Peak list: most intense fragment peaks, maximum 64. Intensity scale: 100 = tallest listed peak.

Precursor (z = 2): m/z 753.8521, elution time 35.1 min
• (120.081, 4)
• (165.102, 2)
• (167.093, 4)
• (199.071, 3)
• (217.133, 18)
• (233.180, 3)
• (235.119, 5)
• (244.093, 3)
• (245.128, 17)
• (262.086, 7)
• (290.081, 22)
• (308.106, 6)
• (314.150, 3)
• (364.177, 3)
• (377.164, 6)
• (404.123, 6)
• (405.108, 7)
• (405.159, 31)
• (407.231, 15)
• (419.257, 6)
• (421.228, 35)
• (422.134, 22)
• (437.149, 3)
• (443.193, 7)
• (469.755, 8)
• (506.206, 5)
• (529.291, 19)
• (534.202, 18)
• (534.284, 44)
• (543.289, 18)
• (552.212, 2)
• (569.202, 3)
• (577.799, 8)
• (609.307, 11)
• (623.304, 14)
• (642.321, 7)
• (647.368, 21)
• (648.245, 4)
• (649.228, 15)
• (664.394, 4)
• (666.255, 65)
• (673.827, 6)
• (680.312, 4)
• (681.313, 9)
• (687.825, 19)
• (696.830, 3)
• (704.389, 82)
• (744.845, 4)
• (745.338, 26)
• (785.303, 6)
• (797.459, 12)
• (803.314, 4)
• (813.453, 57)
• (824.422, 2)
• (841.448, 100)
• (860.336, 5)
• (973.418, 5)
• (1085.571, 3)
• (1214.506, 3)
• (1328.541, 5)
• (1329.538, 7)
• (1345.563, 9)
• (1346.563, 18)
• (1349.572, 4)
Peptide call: (tmtpro)-NDLGHPFC(cam)EN
Chance of being right: 99%
Formula: C58[13C]7H96N16[15N]2O21S; Monoisotopic mass: 1505.6894 Da; Precursor mass error: +0.2 ppm; Bonds covered: 9 of 9; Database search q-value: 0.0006; From protein: Glycogen debranching enzyme (Agl, F8VPN4); Protein positions: 950-959; Organism: Mus musculus; Residues the ladder does not order: none
Peak labels: 422.134 -> y3, 569.202 -> y4, 666.255 -> y5, 803.314 -> y6, 860.336 -> y7, 973.418 -> y8, 419.257 -> b1, 534.284 -> b2, 647.368 -> b3, 704.389 -> b4, 841.448 -> b5, 421.228 -> b5(2+), 469.755 -> b6(2+), 1085.571 -> b7, 543.289 -> b7(2+), 623.304 -> b8(2+), 687.825 -> b9(2+), 244.093 -> y2-H2O, 404.123 -> y3-H2O, 405.108 -> y3-NH3, 648.245 -> y5-H2O, 649.228 -> y5-NH3, 785.303 -> y6-H2O, 824.422 -> b5-NH3, 813.453 -> a5, 744.845 -> parent-H2O(2+), 745.338 -> parent-NH3(2+), 217.133 -> int(PF-CO), 235.119 -> int(HP), 245.128 -> int(PF), 262.086 -> int(C(cam)E-CO), 290.081 -> int(C(cam)E), 308.106 -> int(FC(cam)), 405.159 -> int(PFC(cam)), 437.149 -> int(FC(cam)E), 534.202 -> int(PFC(cam)E), 120.081 -> immonium F

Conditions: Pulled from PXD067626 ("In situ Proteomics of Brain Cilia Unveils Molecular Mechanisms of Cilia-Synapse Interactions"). Source organism: Mus musculus. The sample: extract: streptavidin-enriched biotinylated proteins; fraction: fraction 3. The digestion used trypsin. The fragments were produced by HCD.